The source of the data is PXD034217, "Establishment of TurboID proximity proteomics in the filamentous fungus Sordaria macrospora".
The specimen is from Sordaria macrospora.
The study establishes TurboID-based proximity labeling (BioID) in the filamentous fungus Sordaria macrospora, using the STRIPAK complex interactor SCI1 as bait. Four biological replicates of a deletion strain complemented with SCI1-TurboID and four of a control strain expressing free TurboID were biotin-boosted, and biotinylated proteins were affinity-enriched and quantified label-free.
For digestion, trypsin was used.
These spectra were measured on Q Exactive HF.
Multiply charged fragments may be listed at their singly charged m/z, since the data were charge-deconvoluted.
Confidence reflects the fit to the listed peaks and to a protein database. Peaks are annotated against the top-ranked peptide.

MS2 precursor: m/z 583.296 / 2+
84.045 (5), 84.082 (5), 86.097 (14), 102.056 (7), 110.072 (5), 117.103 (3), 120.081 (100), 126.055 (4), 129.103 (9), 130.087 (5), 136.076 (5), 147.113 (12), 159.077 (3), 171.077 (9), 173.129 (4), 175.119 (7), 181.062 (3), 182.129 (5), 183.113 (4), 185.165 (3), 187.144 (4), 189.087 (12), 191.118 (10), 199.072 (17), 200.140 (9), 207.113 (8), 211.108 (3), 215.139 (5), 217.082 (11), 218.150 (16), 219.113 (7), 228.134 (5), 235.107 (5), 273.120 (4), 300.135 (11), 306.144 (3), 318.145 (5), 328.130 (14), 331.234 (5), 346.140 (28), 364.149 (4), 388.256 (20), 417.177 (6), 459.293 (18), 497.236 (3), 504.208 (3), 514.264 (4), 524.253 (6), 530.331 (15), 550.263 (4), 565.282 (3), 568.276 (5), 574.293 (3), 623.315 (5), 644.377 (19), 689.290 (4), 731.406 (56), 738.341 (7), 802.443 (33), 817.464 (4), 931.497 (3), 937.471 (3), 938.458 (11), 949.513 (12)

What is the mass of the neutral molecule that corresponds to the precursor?
Computed: 1164.577 Da. Method: (m/z − 1.00728) × 2.

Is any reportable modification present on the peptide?
No, nothing to report.

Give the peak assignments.
y1 +K	147.113
y2 +A	218.150
y3 +L	331.234
y4 +G	388.256
y5 +A	459.293
y6 +A	530.331
y7 +N	644.377
y8 +S	731.406
y9 +A	802.443
y10 +F	949.513
b2 +ES	217.082
b3 +F	364.149
y1-H2O	129.103
y1-NH3	130.087
y2-H2O	200.140
y10-H2O	931.497
b2-H2O	199.072
b3-H2O	346.140
b4-H2O	417.177
b5-H2O	504.208
b7-H2O	689.290
a1	102.056
a2	189.087
precursor-H2O²⁺	574.293
internal AS	159.077
internal FA-CO	191.118
internal SF-CO	207.113
internal FA	219.113
internal SF	235.107
internal ASN	273.120
internal SFA	306.144
immonium E-H2O	84.045
immonium K-NH3	84.082
immonium L/I	86.097
immonium F	120.081

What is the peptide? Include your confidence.
1. ESFASNAAGLAK	99%

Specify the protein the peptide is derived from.
Glutamine synthetase (SMACR_09041, A0A8S8ZJC2), residues 6 to 17.

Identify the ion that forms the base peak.
The m/z 120.081 peak is immonium F, meaning the immonium ion of phenylalanine.

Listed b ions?
b2 and b3.